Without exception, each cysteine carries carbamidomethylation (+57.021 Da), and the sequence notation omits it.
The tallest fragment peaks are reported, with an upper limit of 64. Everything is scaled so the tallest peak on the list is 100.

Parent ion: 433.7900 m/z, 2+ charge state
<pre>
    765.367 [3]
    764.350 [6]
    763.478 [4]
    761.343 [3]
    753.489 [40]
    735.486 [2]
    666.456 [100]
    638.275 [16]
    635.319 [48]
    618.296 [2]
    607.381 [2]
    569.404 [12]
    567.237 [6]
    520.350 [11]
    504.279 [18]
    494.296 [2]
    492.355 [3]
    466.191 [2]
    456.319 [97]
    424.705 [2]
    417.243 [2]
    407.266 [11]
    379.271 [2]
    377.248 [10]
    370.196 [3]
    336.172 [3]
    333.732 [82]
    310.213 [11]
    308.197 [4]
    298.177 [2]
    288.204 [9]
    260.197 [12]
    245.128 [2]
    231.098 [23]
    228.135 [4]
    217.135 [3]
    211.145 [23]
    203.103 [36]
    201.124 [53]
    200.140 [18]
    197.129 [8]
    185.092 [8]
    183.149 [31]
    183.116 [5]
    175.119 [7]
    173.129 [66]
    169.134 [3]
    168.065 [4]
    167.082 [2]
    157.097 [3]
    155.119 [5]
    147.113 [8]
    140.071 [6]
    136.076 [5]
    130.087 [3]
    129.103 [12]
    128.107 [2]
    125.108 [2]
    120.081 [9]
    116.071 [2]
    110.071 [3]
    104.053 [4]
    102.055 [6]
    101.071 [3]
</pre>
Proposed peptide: ISPLPVLK
Estimated probability: 0.50
Not ruled out: ISPIPVLK (prob. 0.50)
Interpreted peaks for the leading candidate:
<pre>
    765.367 [3] [?]
    764.350 [6] [?]
    763.478 [4] [?]
    761.343 [3] [?]
    753.489 [40] [y_7]
    735.486 [2] [?]
    666.456 [100] [y_6]
    638.275 [16] [?]
    635.319 [48] [?]
    618.296 [2] [?]
    607.381 [2] [b_6]
    569.404 [12] [y_5]
    567.237 [6] [?]
    520.350 [11] [int. PLPVL]
    504.279 [18] [?]
    494.296 [2] [?]
    492.355 [3] [?]
    466.191 [2] [?]
    456.319 [97] [y_4]
    424.705 [2] [?]
    417.243 [2] [?]
    407.266 [11] [int. PLPV]
    379.271 [2] [?]
    377.248 [10] [y_7²⁺]
    370.196 [3] [?]
    336.172 [3] [?]
    333.732 [82] [y_6²⁺]
    310.213 [11] [int. LPV]
    308.197 [4] [int. PLP]
    298.177 [2] [b_3]
    288.204 [9] [?]
    260.197 [12] [y_2]
    245.128 [2] [?]
    231.098 [23] [?]
    228.135 [4] [?]
    217.135 [3] [?]
    211.145 [23] [int. PL]
    203.103 [36] [?]
    201.124 [53] [b_2]
    200.140 [18] [?]
    197.129 [8] [int. PV]
    185.092 [8] [int. SP]
    183.149 [31] [int. PL-CO]
    183.116 [5] [?]
    175.119 [7] [?]
    173.129 [66] [a_2]
    169.134 [3] [int. PV-CO]
    168.065 [4] [?]
    167.082 [2] [int. SP-H2O]
    157.097 [3] [int. SP-CO]
    155.119 [5] [?]
    147.113 [8] [y_1]
    140.071 [6] [?]
    136.076 [5] [?]
    130.087 [3] [y_1-NH3]
    129.103 [12] [y_1-H2O]
    128.107 [2] [?]
    125.108 [2] [?]
    120.081 [9] [?]
    116.071 [2] [?]
    110.071 [3] [?]
    104.053 [4] [?]
    102.055 [6] [?]
    101.071 [3] [?]
</pre>

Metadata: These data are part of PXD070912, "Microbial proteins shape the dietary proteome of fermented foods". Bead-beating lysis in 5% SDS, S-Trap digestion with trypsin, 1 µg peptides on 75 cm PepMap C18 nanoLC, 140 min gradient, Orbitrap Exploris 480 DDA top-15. The digestion used trypsin. MS instrument: Orbitrap Exploris 480 | fragmentation: HCD.